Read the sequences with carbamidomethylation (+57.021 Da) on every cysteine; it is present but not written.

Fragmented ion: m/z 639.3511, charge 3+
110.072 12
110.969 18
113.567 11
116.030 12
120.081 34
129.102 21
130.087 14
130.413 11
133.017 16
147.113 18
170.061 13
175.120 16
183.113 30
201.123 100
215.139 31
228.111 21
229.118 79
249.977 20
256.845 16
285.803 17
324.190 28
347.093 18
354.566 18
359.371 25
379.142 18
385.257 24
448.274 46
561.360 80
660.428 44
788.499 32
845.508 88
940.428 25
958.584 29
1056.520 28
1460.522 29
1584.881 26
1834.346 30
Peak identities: 201.123 -> a(2), 845.508 -> y(8), 561.360 -> y(5), 229.118 -> b(2), 448.274 -> y(4), 660.428 -> y(6), 788.499 -> y(7), 215.139 -> int. LT, 958.584 -> y(9), 324.190 -> b(3)-18, 940.428 -> b(9)-17, 129.102 -> y(1)-18, 147.113 -> y(1), 130.087 -> y(1)-17
Rank 1: EVLTGNDEVIGQVLSTLK via the M+1 peak
Confidence in the match: probable
Theoretical neutral mass: 1914.0310 Da | Order not shown by the fragments: E1-V2, L3-V9, S15-L17

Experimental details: This one is from Homo sapiens. The protease here was trypsin. Spectra were acquired by HCD fragmentation.